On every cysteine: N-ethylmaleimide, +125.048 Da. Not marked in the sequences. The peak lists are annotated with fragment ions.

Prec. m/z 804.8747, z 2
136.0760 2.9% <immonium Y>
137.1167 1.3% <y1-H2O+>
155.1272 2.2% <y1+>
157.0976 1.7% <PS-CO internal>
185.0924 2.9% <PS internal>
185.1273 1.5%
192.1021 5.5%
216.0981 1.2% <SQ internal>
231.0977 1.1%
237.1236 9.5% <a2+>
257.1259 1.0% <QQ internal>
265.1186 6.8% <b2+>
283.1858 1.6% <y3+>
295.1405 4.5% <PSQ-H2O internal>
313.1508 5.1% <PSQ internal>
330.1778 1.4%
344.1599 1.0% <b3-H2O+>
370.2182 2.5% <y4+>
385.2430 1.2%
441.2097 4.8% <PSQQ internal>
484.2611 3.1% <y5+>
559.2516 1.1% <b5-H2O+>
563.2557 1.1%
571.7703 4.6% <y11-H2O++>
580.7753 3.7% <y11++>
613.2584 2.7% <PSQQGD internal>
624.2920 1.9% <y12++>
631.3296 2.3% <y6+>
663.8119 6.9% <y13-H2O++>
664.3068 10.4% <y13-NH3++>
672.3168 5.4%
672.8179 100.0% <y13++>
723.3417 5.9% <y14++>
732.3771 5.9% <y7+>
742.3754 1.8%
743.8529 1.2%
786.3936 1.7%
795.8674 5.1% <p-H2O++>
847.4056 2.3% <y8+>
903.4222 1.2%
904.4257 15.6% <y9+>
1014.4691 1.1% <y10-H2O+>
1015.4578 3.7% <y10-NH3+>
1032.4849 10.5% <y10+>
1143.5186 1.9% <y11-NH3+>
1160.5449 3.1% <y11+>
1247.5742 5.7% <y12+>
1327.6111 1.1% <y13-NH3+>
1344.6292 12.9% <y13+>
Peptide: YTPSQQGDTFNSGAK[Label:13C(6)15N(2)], firm
PTMs: a heavy SILAC label on K15
Formula: C62[13C]6H101N17[15N]2O26
Error: +2.6 ppm
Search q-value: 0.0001
Protein: Puff-specific protein Bx42 (Bx42, P39736)
Residues: 182-196
Species: Drosophila melanogaster
Residues the ladder does not order: G13-A14

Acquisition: Sampled organism(s): Drosophila melanogaster. Sample conditions: strain: S2R+; material: cells; silac mix: Hakai knockdown (heavy) vs lacZ control knockdown (light), forward. Digested with trypsin. Which instrument and fragmentation? Q Exactive Plus and HCD.